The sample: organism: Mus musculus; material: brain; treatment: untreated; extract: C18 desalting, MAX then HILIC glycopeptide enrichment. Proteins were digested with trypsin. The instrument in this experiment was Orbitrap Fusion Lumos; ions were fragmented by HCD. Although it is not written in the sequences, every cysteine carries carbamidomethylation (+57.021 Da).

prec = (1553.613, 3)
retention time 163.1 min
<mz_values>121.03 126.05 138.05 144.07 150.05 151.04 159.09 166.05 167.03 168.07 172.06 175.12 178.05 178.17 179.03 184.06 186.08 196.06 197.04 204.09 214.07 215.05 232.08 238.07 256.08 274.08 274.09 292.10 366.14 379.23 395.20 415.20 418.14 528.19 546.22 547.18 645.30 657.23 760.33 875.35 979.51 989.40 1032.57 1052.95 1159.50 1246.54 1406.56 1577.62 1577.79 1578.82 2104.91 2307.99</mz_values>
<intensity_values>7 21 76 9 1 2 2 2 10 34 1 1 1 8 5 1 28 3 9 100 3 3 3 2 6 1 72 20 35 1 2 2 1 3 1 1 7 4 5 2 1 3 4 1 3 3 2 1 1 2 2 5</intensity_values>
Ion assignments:
* 138.05 = HexNAc fragment oxonium
* 144.07 = HexNAc fragment oxonium
* 159.09 = imm. W
* 168.07 = HexNAc-2H2O oxonium
* 175.12 = y1
* 186.08 = HexNAc-H2O oxonium
* 204.09 = HexNAc oxonium
* 274.09 = NeuAc-H2O oxonium
* 292.10 = NeuAc oxonium
* 366.14 = HexHexNAc oxonium
* 395.20 = y3
* 415.20 = b3
* 528.19 = Hex2HexNAc oxonium
* 645.30 = y5
* 657.23 = HexHexNAcNeuAc oxonium
* 760.33 = y6
* 875.35 = y7
* 989.40 = y8
* 1052.95 = Y0^2
* 1159.50 = y10
* 1246.54 = y11
* 1406.56 = y12
* 1577.62 = y14
* 2104.91 = Y0
* 2307.99 = Y1
Proposed peptides:
- LDWLGNCSGLNDDSYGYR carrying about 2554 Da of N-glycan of unsettled composition - 90%